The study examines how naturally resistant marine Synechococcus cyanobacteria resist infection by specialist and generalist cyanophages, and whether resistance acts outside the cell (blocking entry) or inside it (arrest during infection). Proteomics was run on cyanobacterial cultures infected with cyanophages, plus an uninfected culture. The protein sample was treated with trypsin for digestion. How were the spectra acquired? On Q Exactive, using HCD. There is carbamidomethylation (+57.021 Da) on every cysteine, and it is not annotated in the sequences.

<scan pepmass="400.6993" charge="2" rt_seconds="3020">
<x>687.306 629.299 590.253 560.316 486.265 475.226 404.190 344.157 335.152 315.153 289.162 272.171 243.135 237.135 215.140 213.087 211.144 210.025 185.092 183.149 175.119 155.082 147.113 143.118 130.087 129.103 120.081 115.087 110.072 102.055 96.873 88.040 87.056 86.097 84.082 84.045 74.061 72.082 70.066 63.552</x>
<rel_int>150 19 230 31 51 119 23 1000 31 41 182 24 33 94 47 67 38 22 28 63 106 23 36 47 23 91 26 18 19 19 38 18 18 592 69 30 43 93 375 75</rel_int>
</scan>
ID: LPDADNR
Match probability: 0.99
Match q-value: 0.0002
Neutral mass: 799.384 Da
Order not fixed by the main ion series: none
Fragment matches: 70.066 [imm(P)]; 86.097 [imm(L/I)]; 87.056 [imm(N)]; 88.040 [imm(D)]; 175.119 [y1]; 183.149 [a2]; 185.092 [internal PD-CO]; 211.144 [b2]; 213.087 [internal PD]; 289.162 [y2]; 335.152 [y6-H2O++]; 344.157 [y6++]; 404.190 [y3]; 475.226 [y4]; 590.253 [y5]; 687.306 [y6]